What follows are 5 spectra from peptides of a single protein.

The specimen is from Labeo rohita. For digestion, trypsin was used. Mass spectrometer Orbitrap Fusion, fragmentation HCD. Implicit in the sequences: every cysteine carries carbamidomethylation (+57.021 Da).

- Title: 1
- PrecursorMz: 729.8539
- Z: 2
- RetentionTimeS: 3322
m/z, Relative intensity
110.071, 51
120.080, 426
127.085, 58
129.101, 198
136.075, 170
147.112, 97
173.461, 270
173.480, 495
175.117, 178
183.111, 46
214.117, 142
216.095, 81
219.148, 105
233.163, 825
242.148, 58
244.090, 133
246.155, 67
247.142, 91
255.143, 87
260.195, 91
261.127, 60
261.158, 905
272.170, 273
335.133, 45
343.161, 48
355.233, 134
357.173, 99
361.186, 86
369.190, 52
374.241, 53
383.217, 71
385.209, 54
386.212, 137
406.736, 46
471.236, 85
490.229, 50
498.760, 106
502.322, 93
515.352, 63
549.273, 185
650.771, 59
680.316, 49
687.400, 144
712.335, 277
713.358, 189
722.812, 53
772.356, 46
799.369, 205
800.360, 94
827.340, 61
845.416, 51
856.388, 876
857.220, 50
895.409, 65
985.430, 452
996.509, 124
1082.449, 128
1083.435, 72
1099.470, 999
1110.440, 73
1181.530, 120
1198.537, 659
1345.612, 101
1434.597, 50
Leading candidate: IFVNEGSYYNPR (0.99)
Annotation:
| m/z | ion |
|---|---|
| 175.117 | y1+ |
| 272.170 | y2+ |
| 386.212 | y3+ |
| 549.273 | y4+ |
| 712.335 | y5+ |
| 799.369 | y6+ |
| 856.388 | y7+ |
| 985.430 | y8+ |
| 1099.470 | y9+ |
| 1198.537 | y10+ |
| 1345.612 | y11+ |
| 261.158 | b2+ |
| 255.143 | y2-NH3+ |
| 369.190 | y3-NH3+ |
| 1082.449 | y9-NH3+ |
| 233.163 | a2+ |
| 214.117 | internal VN |
| 216.095 | internal NE-CO |
| 219.148 | internal FV-CO |
| 244.090 | internal NE |
| 247.142 | internal FV |
| 343.161 | internal VNE |
| 361.186 | internal FVN |
| 490.229 | internal FVNE |
| 120.080 | F immonium |
| 136.075 | Y immonium |

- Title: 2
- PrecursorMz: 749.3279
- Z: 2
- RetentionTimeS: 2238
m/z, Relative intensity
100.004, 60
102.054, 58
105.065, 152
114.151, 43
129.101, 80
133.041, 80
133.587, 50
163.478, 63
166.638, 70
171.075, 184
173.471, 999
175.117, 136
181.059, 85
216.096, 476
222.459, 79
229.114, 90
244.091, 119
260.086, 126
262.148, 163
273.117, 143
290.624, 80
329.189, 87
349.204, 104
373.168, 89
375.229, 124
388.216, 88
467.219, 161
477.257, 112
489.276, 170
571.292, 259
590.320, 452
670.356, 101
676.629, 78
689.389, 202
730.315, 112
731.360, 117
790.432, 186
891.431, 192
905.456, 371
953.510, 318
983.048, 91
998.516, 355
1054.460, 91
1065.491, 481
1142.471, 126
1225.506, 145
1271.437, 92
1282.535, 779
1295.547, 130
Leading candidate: SQGCCDTVTNLSR (0.99)
Annotation:
| m/z | ion |
|---|---|
| 175.117 | y1+ |
| 262.148 | y2+ |
| 375.229 | y3+ |
| 489.276 | y4+ |
| 590.320 | y5+ |
| 689.389 | y6+ |
| 790.432 | y7+ |
| 905.456 | y8+ |
| 1065.491 | y9+ |
| 1225.506 | y10+ |
| 1282.535 | y11+ |
| 216.096 | b2+ |
| 273.117 | b3+ |
| 133.041 | C(cam) immonium |

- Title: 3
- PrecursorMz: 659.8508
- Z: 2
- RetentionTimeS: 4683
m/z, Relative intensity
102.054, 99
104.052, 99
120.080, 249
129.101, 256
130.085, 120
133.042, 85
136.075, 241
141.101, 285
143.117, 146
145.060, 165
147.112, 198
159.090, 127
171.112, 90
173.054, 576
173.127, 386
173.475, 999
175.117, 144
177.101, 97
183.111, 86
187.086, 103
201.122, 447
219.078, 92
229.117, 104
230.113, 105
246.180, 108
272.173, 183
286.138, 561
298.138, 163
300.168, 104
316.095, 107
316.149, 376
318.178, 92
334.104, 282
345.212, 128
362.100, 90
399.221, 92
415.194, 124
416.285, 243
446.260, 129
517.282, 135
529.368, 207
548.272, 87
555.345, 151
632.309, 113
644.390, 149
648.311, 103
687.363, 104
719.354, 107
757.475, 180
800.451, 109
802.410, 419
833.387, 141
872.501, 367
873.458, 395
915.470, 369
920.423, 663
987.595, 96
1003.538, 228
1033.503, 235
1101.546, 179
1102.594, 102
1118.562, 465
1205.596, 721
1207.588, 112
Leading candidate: ISDMDLDIGLVK (0.99)
Annotation:
| m/z | ion |
|---|---|
| 147.112 | y1+ |
| 246.180 | y2+ |
| 416.285 | y4+ |
| 529.368 | y5+ |
| 644.390 | y6+ |
| 757.475 | y7+ |
| 872.501 | y8+ |
| 1003.538 | y9+ |
| 1118.562 | y10+ |
| 1205.596 | y11+ |
| 201.122 | b2+ |
| 316.149 | b3+ |
| 129.101 | y1-H2O+ |
| 130.085 | y1-NH3+ |
| 1101.546 | y10-NH3+ |
| 183.111 | b2-H2O+ |
| 298.138 | b3-H2O+ |
| 173.127 | a2+ |
| 286.138 | internal DIG |
| 316.095 | internal SDM-H2O |
| 334.104 | internal SDM |
| 362.100 | internal DMD |
| 399.221 | internal LDIG |
| 104.052 | M immonium |

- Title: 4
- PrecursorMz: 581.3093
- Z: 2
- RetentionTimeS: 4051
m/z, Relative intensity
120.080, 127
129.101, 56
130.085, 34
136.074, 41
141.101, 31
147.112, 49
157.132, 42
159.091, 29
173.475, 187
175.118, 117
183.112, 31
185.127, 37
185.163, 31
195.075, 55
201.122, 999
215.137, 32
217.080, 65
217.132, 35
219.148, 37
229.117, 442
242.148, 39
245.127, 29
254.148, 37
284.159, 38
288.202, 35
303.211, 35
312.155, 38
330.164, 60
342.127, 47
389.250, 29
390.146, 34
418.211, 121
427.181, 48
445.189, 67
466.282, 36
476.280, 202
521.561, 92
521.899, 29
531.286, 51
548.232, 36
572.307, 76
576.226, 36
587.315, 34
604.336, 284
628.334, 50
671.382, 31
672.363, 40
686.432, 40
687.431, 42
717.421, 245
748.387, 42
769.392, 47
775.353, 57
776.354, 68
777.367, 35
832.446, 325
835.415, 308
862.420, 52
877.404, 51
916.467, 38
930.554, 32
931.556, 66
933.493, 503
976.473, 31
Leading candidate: DLTDLQSTLR (0.99)
Annotation:
| m/z | ion |
|---|---|
| 175.118 | y1+ |
| 288.202 | y2+ |
| 389.250 | y3+ |
| 476.280 | y4+ |
| 604.336 | y5+ |
| 717.421 | y6+ |
| 832.446 | y7+ |
| 933.493 | y8+ |
| 229.117 | b2+ |
| 330.164 | b3+ |
| 445.189 | b4+ |
| 587.315 | y5-NH3+ |
| 916.467 | y8-NH3+ |
| 312.155 | b3-H2O+ |
| 427.181 | b4-H2O+ |
| 201.122 | a2+ |
| 215.137 | internal LT |
| 217.080 | internal TD |
| 242.148 | internal LQ |

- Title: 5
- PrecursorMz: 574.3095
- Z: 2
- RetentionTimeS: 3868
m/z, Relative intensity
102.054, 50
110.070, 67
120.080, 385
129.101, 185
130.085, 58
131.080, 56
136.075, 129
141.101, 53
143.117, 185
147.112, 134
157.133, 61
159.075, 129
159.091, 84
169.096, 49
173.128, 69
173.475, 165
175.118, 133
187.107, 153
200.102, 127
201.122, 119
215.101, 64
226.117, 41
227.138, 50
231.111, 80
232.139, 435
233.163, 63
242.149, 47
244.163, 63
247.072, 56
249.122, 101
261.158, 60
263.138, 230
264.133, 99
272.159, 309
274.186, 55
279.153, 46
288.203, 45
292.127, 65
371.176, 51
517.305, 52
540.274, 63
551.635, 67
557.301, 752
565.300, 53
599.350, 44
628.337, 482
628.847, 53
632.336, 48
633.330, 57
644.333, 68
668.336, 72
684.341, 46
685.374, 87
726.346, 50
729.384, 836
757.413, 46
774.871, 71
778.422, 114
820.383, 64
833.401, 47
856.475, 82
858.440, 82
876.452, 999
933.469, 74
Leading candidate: TGIFTAPLDGR (0.99)
Annotation:
| m/z | ion |
|---|---|
| 175.118 | y1+ |
| 232.139 | y2+ |
| 557.301 | y5+ |
| 279.153 | y5++ |
| 628.337 | y6+ |
| 729.384 | y7+ |
| 876.452 | y8+ |
| 159.075 | b2+ |
| 272.159 | b3+ |
| 540.274 | y5-NH3+ |
| 858.440 | y8-H2O+ |
| 131.080 | a2+ |
| 244.163 | a3+ |
| 565.300 | precursor-H2O++ |
| 141.101 | internal AP-CO |
| 169.096 | internal AP |
| 231.111 | internal FT-H2O |
| 233.163 | internal IF-CO |
| 249.122 | internal FT |
| 261.158 | internal IF |
| 120.080 | F immonium |

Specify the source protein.
EMILIN-1 (H4Q32_010834, A0ABQ8LU59).

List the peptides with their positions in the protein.
DLTDLQSTLR (139-148), SQGCCDTVTNLSR (297-309), ISDMDLDIGLVK (417-428), IFVNEGSYYNPR (873-884), TGIFTAPLDGR (885-895).

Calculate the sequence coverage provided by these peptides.
58 of 994 residues (6%).